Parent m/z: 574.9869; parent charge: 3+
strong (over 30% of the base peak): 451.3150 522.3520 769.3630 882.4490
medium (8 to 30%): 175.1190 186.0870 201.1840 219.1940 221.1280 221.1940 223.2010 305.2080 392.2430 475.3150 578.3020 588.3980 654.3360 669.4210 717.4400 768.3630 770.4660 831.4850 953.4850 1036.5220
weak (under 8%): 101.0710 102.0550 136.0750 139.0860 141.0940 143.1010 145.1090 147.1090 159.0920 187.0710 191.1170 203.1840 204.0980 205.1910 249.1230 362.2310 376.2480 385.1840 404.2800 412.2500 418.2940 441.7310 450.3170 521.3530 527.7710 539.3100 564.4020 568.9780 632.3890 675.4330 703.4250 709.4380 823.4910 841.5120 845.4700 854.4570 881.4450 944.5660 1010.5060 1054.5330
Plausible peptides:
#1 (+304.21)-SFDDLATFAK(+304.21), firm, 99%
Modified residues: an iTRAQ 8-plex tag on the N-terminus and an iTRAQ 8-plex tag on K10
Molecular formula: C65[13C]14H123N17[15N]2O23
Organism: Phaeodactylum tricornutum
Precursor neutral mass: 1721.939 Da
Order taken from the database: none
Annotation: 221.1280 -> internal-TF-CO, 249.1230 -> internal-TF, 392.2430 -> b1, 412.2500 -> y5-H2O^2, 451.3150 -> y1, 522.3520 -> y2, 539.3100 -> b2, 568.9780 -> precursor-H2O^3, 654.3360 -> b3, 669.4210 -> y3, 769.3630 -> b4, 770.4660 -> y4, 823.4910 -> y5-H2O, 841.5120 -> y5, 854.4570 -> a5, 882.4490 -> b5, 953.4850 -> b6, 1036.5220 -> b7-H2O, 1054.5330 -> b7

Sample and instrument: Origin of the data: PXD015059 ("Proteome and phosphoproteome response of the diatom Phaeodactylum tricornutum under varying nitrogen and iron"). Sample species: Phaeodactylum tricornutum. The sample: material: cells. Peptides were produced with trypsin as the protease. For these measurements the instrument was LTQ Orbitrap Velos.